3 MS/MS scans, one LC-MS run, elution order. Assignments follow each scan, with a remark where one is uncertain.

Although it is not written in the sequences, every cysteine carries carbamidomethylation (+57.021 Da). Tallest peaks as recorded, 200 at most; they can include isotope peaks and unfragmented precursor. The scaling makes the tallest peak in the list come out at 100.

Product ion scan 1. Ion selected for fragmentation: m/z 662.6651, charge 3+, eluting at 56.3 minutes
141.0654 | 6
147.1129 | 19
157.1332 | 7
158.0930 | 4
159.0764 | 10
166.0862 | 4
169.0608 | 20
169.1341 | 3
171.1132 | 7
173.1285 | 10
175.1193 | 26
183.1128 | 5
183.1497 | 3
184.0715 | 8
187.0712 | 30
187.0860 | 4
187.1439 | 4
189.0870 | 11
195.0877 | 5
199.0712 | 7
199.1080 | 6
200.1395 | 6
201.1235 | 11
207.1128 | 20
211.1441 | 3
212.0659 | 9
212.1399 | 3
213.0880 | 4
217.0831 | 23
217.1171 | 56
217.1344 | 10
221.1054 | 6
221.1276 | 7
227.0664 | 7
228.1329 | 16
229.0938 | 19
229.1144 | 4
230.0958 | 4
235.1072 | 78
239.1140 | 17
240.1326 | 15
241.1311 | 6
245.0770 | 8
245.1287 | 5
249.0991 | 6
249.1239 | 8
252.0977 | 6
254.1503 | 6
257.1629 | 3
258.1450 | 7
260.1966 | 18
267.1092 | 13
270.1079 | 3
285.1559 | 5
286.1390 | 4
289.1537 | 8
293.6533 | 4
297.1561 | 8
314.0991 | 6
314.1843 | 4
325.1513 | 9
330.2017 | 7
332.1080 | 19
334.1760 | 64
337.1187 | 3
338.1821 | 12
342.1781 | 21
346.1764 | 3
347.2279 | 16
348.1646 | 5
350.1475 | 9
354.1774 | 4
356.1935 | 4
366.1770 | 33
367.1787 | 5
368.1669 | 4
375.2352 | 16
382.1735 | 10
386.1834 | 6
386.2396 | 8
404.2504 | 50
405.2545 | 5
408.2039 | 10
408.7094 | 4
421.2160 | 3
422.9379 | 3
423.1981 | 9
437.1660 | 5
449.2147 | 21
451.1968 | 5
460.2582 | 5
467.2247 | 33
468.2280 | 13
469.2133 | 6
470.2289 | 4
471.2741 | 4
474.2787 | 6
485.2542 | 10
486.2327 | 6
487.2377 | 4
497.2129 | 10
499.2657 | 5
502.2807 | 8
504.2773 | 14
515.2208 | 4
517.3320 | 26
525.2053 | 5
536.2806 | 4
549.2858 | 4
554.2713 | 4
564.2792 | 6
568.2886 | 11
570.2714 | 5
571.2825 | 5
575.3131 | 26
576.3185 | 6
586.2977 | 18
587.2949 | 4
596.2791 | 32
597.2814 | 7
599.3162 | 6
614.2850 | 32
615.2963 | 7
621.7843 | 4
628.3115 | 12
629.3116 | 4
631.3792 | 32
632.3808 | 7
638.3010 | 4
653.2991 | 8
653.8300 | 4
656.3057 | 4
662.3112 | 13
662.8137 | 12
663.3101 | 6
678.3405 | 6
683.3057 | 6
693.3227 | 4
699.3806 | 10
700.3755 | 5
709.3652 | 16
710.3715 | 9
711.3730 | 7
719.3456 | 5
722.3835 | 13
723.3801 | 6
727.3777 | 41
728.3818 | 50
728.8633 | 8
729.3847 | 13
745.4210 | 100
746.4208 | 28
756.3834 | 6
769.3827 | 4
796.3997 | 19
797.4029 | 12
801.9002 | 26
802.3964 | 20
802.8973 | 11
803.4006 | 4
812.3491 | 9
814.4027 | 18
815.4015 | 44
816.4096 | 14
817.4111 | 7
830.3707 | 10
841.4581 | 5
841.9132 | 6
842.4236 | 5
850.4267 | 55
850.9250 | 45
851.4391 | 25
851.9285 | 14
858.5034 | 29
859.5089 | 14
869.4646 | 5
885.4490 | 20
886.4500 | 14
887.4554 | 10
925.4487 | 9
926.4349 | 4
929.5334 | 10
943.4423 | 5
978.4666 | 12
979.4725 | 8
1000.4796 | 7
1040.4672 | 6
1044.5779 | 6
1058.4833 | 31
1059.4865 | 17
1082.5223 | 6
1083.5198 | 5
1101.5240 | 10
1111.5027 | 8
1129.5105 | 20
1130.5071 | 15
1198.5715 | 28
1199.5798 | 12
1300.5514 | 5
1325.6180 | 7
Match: EGVPFTRPTDYFAETVR selected as M+1 99%
Theoretical neutral mass: 1983.9690 Da
Fragment ions:
  158.0930 y1-NH3
  159.0764 a2
  169.0608 b2-H2O
  175.1193 y1
  187.0712 b2
  257.1629 y2-NH3
  258.1450 a3
  286.1390 b3
  375.2352 y3
  504.2773 y4
  575.3131 y5
  576.3185 y5 13C
  722.3835 y6
  723.3801 y6 13C
  801.9002 y13²⁺
  802.3964 y13²⁺ 13C
  802.8973 y13²⁺ 13C2
  803.4006 y13²⁺ 13C3
  841.9132 y14-NH3²⁺
  850.4267 y14²⁺
  850.9250 y14²⁺ 13C
  885.4490 y7
  886.4500 y7 13C
  887.4554 y7 13C2
  1000.4796 y8
  1082.5223 b10-H2O
  1083.5198 b10-H2O 13C
  1101.5240 y9
  1198.5715 y10
  1199.5798 y10 13C

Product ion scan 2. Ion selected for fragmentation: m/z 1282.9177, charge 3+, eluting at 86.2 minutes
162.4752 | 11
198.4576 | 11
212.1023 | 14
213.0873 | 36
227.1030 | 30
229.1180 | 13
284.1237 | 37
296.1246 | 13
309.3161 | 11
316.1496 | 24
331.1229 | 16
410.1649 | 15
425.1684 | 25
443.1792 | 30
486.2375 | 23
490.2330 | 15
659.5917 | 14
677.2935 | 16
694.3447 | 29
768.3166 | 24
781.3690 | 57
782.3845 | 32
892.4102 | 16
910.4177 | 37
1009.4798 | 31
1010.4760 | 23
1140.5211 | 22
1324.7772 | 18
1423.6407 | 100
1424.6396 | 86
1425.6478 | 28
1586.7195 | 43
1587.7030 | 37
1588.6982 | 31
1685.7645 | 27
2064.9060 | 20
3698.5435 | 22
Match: SENPASAEGGFLNDVNP[Oxidation]ESEVVYPDAMVESGFDEVK selected as M+2 80%; else SENP[Oxidation]ASAEGGFLNDVNPESEVVYPDAMVESGFDEVK selected as M+2 10%
The fragments leave the site open.
Fragment ions, taking the likeliest candidate:
  212.1023 internal NP
  213.0873 internal PD
  229.1180 internal EV
  284.1237 internal PDA
  316.1496 internal SEV
  331.1229 b3
  410.1649 b4-H2O
  694.3447 y6
  768.3166 b8-H2O
  781.3690 y7
  892.4102 y8-H2O
  910.4177 y8
  1009.4798 y9
  1010.4760 y9 13C
  1140.5211 y10
  1423.6407 y13
  1424.6396 y13 13C
  1425.6478 y13 13C2
  1586.7195 y14
  1685.7645 y15
  3698.5435 b35

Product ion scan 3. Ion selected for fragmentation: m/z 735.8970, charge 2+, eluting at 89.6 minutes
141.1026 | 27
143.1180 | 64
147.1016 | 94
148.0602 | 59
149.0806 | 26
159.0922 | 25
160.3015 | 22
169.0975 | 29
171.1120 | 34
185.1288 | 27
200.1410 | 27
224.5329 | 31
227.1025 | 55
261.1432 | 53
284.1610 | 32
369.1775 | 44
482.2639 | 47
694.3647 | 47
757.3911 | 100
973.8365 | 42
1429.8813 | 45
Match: APEALFQPSVLGLE 90%
Theoretical neutral mass: 1469.7766 Da
Fragment ions:
  141.1026 a2
  148.0602 y1
  169.0975 b2
  261.1432 y2
  284.1610 internal PSV
  369.1775 b4
  482.2639 b5
  757.3911 b7

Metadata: The sample comes from Madurella mycetomatis. Sample details: strain: MM55; material: mycelia; treatment: iron limitation; time: 7 days; medium: iron-deplete yeast nitrogen base with glucose and glutamine, pH 6.5; extract: SDS lysate, FASP tryptic digest. Digestion of the proteins employed trypsin. Tandem mass spectra were obtained on Q Exactive by means of HCD fragmentation.